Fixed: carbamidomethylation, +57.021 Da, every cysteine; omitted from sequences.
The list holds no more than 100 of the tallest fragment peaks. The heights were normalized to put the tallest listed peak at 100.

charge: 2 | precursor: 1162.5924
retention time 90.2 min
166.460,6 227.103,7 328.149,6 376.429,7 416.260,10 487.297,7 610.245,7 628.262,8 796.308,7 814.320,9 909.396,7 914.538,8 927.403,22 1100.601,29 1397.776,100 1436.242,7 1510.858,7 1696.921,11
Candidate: ADGGPETGELPSIGEATAALALAGR
Reliability: 90%
Alternatives: none in contention
Modifications: none
Molecular formula: C98H162N28O37
Calculated mass: 2323.1656 Da
Explained intensity: 93%
Cleavages seen: 7 of 24
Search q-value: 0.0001
From protein: Pleckstrin homology-like domain family B member 1 (Phldb1, Q6PDH0)
Location: 629-653
Organism: Mus musculus
Annotation: internal PE at 227.103, internal PET at 328.149, y4 at 416.260, y5 at 487.297, b7-H2O at 610.245, b7 at 628.262, b9-H2O at 796.308, b9 at 814.320, b10-H2O at 909.396, y10 at 914.538, b10 at 927.403, y12 at 1100.601, y15 at 1397.776, y16 at 1510.858, y18 at 1696.921

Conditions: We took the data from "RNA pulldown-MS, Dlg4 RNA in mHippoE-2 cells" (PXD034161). The biological material was derived from Mus musculus. The sample: strain: mHippoE-2; material: hippocampal cell line lysate; extract: RNA pulldown, streptavidin-agarose, biotin elution. Cleaved with trypsin. Mass spectrometer: Q Exactive HF.